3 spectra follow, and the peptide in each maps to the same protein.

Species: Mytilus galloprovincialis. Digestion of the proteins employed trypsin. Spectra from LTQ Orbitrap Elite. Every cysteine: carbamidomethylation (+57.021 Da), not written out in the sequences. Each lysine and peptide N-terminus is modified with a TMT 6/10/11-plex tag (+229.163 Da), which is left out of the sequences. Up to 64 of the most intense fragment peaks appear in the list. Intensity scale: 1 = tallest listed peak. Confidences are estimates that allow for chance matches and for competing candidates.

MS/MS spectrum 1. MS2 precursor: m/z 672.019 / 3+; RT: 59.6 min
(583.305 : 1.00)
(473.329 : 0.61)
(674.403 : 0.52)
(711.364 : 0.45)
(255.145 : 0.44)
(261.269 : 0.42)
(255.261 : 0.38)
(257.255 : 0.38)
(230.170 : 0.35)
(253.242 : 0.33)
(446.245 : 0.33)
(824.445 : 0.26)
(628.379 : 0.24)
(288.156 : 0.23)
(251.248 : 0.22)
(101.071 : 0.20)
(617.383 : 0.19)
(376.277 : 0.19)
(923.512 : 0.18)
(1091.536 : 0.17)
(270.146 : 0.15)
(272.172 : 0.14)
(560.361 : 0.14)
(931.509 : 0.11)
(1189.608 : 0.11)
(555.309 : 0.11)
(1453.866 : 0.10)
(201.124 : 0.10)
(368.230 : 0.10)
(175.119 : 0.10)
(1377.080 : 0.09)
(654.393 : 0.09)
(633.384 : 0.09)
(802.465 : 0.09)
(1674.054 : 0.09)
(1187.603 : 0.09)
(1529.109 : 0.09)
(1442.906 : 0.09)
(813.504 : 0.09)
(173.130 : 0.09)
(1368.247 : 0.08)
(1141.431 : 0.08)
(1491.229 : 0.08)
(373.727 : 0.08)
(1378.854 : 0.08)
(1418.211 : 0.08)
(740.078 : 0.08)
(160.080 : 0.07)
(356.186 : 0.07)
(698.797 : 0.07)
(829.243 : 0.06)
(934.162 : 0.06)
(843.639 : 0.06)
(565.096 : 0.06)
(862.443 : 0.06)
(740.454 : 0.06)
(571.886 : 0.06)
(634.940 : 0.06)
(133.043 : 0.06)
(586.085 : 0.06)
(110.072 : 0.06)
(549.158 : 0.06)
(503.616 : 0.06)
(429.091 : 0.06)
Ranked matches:
* TDHQIVCEQGGSPK (99%)
Annotation:
376.28 y1
473.33 y2
560.36 y3
617.38 y4
674.40 y5
802.47 y6
931.51 y7
1091.54 y8
446.25 b2
583.31 b3
711.36 b4
356.19 b4++
824.45 b5
923.51 b6
272.17 y3-NH3++
555.31 a3
101.07 immonium Q
110.07 immonium H
133.04 immonium C(cam)
230.17 cleaved tag

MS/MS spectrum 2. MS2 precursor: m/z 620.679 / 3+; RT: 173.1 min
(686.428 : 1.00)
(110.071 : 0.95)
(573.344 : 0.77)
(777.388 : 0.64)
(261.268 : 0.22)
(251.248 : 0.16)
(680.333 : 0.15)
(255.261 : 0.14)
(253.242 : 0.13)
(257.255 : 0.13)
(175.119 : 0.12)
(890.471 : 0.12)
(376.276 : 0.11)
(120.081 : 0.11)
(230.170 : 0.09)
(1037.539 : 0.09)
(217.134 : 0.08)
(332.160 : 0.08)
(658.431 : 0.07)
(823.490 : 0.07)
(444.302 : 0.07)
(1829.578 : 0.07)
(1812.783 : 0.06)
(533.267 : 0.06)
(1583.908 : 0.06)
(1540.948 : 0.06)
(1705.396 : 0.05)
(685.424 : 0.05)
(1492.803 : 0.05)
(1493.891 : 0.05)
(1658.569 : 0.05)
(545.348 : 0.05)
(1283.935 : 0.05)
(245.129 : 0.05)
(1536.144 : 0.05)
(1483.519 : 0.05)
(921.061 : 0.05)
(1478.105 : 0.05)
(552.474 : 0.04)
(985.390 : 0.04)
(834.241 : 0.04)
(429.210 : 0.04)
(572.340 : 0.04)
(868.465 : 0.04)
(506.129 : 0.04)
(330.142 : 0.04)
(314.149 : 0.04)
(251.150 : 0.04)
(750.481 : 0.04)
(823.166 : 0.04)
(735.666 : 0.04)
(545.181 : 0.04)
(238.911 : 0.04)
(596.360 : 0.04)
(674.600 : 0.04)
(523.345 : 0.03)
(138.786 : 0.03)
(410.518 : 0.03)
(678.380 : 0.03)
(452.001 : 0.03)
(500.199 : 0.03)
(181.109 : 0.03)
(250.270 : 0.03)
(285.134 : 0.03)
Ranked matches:
* TIEIHFLPFSVGDR (99%)
Annotation:
175.12 y1
533.27 y5
680.33 y6
777.39 y7
890.47 y8
1037.54 y9
444.30 b2
573.34 b3
686.43 b4
823.49 b5
330.14 y3-NH3
429.21 y4-NH3
332.16 y6-NH3++
545.35 a3
658.43 a4
217.13 int. PF-CO
245.13 int. PF
251.15 int. IH
285.13 int. HF
110.07 immonium H
120.08 immonium F
230.17 cleaved tag

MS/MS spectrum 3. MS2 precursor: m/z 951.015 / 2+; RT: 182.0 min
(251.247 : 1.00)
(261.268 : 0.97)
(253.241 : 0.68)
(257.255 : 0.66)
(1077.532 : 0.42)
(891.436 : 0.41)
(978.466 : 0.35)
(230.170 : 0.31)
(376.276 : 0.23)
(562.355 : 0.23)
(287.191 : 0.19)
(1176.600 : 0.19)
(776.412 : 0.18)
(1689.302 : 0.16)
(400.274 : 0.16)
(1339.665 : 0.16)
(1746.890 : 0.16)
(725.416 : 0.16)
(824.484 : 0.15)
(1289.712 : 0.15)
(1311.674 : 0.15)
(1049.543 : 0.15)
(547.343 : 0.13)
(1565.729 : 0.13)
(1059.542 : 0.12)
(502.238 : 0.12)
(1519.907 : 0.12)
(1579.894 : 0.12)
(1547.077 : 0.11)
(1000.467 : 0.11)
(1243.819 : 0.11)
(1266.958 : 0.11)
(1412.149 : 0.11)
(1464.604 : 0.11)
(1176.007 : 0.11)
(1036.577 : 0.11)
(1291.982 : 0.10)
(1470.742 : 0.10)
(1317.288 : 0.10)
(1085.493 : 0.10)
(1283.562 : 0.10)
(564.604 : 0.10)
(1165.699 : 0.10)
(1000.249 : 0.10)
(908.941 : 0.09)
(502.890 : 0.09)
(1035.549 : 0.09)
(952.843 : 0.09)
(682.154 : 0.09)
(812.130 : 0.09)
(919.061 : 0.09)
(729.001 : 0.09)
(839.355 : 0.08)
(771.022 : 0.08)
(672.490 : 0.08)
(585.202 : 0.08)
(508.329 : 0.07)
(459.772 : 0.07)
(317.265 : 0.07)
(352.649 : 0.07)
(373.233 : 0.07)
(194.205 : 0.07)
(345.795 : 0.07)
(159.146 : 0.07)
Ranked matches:
* GLFGGDDSVVYWK (99%)
Annotation:
376.28 y1
562.36 y2
725.42 y3
824.48 y4
287.19 b1
400.27 b2
547.34 b3
776.41 b6
891.44 b7
978.47 b8
1077.53 b9
1176.60 b10
1339.67 b11
1059.54 b9-H2O
1049.54 a9
1311.67 a11
230.17 cleaved tag

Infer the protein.
Calponin-homology (CH) domain-containing protein (MGAL_10B049291, A0A8B6DES3).